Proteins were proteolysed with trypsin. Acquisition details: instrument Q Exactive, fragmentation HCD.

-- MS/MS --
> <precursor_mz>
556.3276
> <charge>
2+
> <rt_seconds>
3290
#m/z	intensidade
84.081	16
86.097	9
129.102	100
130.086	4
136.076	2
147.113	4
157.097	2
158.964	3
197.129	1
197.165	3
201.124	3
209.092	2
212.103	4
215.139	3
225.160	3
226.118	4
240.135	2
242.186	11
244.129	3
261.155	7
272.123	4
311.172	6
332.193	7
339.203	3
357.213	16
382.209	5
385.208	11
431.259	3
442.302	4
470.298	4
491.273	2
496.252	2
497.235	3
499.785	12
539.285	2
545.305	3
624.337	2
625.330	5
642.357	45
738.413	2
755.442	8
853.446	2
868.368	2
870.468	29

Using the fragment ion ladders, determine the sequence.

Precursor record: m/z 556.3276 | charge 2+ | neutral mass 1110.641 Da.

y-ion series, C-terminus onward, starting at 19.018 (water plus a proton):
y1 147.113: +128.095 = K
y2 261.155: +114.042 = N
y3 332.193: +71.038 = A
y4 431.259: +99.066 = V
y5 545.305: +114.046 = N
y6 642.357: +97.052 = P
y7 755.442: +113.085 = L/I
y8 870.468: +115.026 = D
Remaining mass between the last y ion and MH+: 241.18 = a gap (could be K + L/I, in either order)

b-ion series, N-terminus onward, starting at 1.007 (a proton):
b2 242.186: +241.179 = a gap (could be K + L/I, in either order)
b3 357.213: +115.027 = D
b4 470.298: +113.085 = L/I

The steps fix [gap 241.179]DLPNVANK, where a mass stands for residues that they leave open. Each L may be isoleucine.

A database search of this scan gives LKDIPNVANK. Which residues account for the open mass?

The gap of 241.179 is LK, calculated 241.179.
Calculated mass 1110.640 Da; observed 1110.641 Da.

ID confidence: 99%
Peaks accounted for:
147.113 → y1 +K
261.155 → y2 +N
332.193 → y3 +A
431.259 → y4 +V
545.305 → y5 +N
642.357 → y6 +P
755.442 → y7 +I
870.468 → y8 +D
499.785 → y9++ +K
242.186 → b2 +LK
357.213 → b3 +D
470.298 → b4 +I
129.102 → y1-H2O
130.086 → y1-NH3
244.129 → y2-NH3
625.330 → y6-NH3
738.413 → y7-NH3
853.446 → y8-NH3
491.273 → y9-NH3++
225.160 → b2-NH3
339.203 → b3-H2O
442.302 → a4
212.103 → int. PN
311.172 → int. PNV
382.209 → int. PNVA
496.252 → int. PNVAN
84.081 → Imm-K-NH3
86.097 → Imm-L/I